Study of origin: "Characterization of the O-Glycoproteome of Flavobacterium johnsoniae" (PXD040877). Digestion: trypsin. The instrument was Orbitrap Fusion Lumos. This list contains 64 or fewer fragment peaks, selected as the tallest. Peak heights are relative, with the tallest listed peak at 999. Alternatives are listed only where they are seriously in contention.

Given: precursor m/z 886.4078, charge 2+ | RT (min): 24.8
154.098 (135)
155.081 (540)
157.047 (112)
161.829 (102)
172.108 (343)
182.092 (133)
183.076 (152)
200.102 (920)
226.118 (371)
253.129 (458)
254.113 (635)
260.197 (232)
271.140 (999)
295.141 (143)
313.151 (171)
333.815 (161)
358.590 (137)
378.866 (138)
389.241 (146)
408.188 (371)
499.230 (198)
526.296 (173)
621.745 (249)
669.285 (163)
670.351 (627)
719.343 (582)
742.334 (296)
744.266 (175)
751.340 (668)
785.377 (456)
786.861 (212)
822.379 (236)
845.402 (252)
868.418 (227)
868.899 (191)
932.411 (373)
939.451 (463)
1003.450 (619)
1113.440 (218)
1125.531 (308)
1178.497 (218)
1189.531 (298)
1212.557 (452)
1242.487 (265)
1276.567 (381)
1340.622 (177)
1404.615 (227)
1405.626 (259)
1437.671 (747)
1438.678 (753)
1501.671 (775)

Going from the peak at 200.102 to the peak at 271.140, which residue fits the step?
Observed 71.038, residue mass 71.037, matched to alanine (A).

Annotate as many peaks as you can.
155.081	internal PG
172.108	a2
182.092	b2-H2O
183.076	b2-NH3
200.102	b2
226.118	internal APG
253.129	b3-H2O
254.113	b3-NH3
260.197	y2
271.140	b3
313.151	internal PGAS
389.241	y3
408.188	b5-NH3
499.230	internal PGASW
526.296	y4
670.351	y6
719.343	y14-CH4SO^2
742.334	y14-H2O^2
751.340	y14^2
785.377	y7
786.861	y15^2
822.379	y16^2
868.418	y8-CH4SO
932.411	y8
939.451	y9-CH4SO
1003.450	y9
1125.531	y10-CH4SO
1189.531	y10
1212.557	y11-CH4SO
1276.567	y11
1340.622	y13-CH4SO
1404.615	y13
1405.626	y13+i
1437.671	y14-CH4SO
1438.678	y14-CH4SO+i
1501.671	y14

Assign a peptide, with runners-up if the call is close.
1. QAAPGASWAM[+15.9949]DSGHEIK (0.99)

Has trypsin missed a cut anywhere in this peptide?
None.

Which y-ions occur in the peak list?
y2, y3, y4, y6, y7, y8, y9, y10, y11, y13, y14, y15 and y16.

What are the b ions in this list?
b2 and b3.